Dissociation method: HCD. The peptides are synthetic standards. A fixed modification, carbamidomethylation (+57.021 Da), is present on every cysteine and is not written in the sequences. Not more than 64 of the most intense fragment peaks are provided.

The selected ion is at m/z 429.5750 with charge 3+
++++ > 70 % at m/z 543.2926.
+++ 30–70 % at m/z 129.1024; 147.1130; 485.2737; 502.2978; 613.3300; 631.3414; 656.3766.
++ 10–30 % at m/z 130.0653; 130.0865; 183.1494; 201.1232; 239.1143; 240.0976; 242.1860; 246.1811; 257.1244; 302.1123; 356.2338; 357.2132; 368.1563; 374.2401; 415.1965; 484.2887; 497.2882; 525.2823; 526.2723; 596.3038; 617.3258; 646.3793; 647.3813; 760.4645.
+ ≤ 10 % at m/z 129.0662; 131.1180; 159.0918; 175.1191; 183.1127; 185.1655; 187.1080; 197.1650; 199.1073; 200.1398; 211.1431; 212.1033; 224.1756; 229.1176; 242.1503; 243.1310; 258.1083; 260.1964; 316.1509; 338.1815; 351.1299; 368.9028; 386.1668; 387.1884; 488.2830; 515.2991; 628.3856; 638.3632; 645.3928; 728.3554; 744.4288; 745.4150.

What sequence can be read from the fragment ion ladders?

The 3+ precursor ion, m/z 429.5750, has neutral mass 1285.703 Da.

Series: y; read from: C-terminus; start: water plus a proton (19.018):
y1 147.1130: +128.0952 = K
y2 246.1811: +99.0681 = V
y3 374.2401: +128.0590 = Q
y4 502.2978: +128.0577 = Q
y5 631.3414: +129.0436 = E
y6 744.4288: +113.0874 = L/I
Last y -> MH+ (whole peptide): 542.28 = a gap, not read here

b ladder from the N-terminus, baseline proton = 1.007:
b2 242.1860: +241.1787 = maybe K + L/I; order not shown
b4 543.2926: +301.1066 = maybe D + W; order not shown
b5 656.3766: +113.0840 = L/I

Partial sequence: [241.1787 Da][301.1066 Da]LEQQVK. I and L are not distinguished.

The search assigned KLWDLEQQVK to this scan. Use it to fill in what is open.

KL accounts for the 241.1787 gap (calc. 241.179).
WD accounts for the 301.1066 gap (calc. 301.106).
Its calculated mass is 1285.703 Da, and the precursor gives 1285.703.

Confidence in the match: firm
Peaks accounted for:
mz,ion
543.2926,b(4)
129.1024,y(1)-H2O
485.2737,y(4)-NH3
631.3414,y(5)
147.1130,y(1)
502.2978,y(4)
613.3300,y(5)-H2O
656.3766,b(5)
484.2887,y(4)-H2O
368.1563,internal EQQ-H2O
240.0976,internal EQ-H2O
130.0865,y(1)-NH3
357.2132,y(3)-NH3
246.1811,y(2)
415.1965,internal LWD
201.1232,internal DL-CO
242.1860,b(2)
525.2823,b(4)-H2O
374.2401,y(3)
257.1244,internal QQ
302.1123,internal WD
229.1176,internal DL
159.0918,imm. W
628.3856,a(5)
386.1668,internal EQQ
224.1756,b(2)-H2O
638.3632,b(5)-H2O
515.2991,a(4)
744.4288,y(6)
258.1083,internal EQ